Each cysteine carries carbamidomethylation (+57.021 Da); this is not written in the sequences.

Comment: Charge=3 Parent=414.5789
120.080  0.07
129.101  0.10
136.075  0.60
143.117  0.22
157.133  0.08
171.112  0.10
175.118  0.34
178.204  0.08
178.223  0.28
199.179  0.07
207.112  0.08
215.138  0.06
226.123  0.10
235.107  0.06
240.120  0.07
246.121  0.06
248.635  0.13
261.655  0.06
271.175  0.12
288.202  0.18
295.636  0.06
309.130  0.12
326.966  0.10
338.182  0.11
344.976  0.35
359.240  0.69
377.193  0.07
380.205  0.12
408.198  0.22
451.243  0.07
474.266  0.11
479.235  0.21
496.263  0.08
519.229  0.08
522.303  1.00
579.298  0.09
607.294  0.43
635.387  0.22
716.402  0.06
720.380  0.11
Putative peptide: AVELLK[+114.0429]AAQGK, favoured; else AVELLKAAQGK[+114.0429], outside chance
Same sequence; the site is what is uncertain.
Source protein: Protein lin-7 homolog C (LIN7C, Q9NUP9) | Position in protein: 156-166 | Protein's organism: Homo sapiens
What each peak is under the best match:
129.101 → y1-H2O
143.117 → a2
171.112 → b2
474.266 → y5
716.402 → y6
Likely interfering peptide: GGGHVAQIYAIR, 3+, precursor 414.56. Ions: y1 175.118, y2 288.202, b4 309.130, y3 359.240, b5 408.198, b6 479.235, y4 522.303, b7 607.294, y5 635.387, b8 720.380

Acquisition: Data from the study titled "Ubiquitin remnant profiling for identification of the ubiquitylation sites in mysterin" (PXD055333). Sampled organism(s): Homo sapiens. Recorded for this sample: strain: HEK293T; material: cells; genotype: mysterin wild type overexpression; extract: K-ε-GG ubiquitin remnant peptide enrichment. Protease for the digest: trypsin. Mass spectrometer: Orbitrap Fusion Lumos. Fragmentation method: HCD.